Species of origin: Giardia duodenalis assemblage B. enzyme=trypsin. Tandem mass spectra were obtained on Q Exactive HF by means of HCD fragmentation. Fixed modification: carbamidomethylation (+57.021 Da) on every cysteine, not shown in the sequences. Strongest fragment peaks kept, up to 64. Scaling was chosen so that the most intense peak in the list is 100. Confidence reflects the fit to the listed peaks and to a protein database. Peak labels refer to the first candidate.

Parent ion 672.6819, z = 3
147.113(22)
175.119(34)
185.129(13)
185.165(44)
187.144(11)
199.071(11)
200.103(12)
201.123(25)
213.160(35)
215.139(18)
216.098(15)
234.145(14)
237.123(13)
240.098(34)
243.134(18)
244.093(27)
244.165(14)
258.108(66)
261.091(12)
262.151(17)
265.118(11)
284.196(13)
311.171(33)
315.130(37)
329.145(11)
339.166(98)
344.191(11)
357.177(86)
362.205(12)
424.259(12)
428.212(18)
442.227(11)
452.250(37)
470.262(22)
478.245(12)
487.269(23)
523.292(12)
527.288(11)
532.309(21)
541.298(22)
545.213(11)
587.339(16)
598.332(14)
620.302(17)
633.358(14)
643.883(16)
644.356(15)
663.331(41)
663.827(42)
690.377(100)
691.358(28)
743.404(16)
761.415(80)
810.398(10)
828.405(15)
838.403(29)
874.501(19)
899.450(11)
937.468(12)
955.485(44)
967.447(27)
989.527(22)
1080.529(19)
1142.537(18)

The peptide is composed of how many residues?
Number of residues: 20.

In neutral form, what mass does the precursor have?
Using (m/z − 1.00728) × 3, the mass is 2015.024 Da.

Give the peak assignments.
y1 (147.113), a2 (185.165), b2 (213.160), int(GTG) (216.098), y2 (234.145), int(NEA) (315.130), int(EAQ) (329.145), y3-H2O (344.191), int(QDL) (357.177), y3 (362.205), int(AQDL) (428.212), b5 (527.288), y5 (532.309), y6 (633.358), y7 (690.377), y8-H2O (743.404), y8 (761.415), b8-H2O (810.398), b8 (828.405), y9 (874.501), b9 (899.450), y10 (989.527), b11 (1142.537)

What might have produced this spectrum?
IVNEAATEAQDLAGTGLQSK
Estimated confidence: 99%

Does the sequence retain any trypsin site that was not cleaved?
None were missed.